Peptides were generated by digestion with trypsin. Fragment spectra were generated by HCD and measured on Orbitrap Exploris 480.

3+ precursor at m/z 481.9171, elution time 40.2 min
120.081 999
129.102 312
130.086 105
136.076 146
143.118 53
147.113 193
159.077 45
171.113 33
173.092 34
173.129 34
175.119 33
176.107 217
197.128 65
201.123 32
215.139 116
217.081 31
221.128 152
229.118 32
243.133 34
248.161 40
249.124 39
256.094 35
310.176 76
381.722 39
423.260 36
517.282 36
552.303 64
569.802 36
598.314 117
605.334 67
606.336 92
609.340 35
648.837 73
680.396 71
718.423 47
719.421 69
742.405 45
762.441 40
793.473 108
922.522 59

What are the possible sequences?
FTGSQ[Deamidated]ELKELYK, good, 95%

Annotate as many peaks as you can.
imm F = 120.081; y1-H2O = 129.102; y1-NH3 = 130.086; imm Y = 136.076; y1 = 147.113; TG internal = 159.077; EL-CO internal = 215.139; SQ[Deamidated] internal = 217.081; a2 = 221.128; EL internal = 243.133; b2 = 249.124; y2 = 310.176; y3 = 423.260; y8-H2O++ = 517.282; y4 = 552.303; y9++ = 569.802; y10++ = 598.314; y11++ = 648.837; y5 = 680.396; y6 = 793.473; y7 = 922.522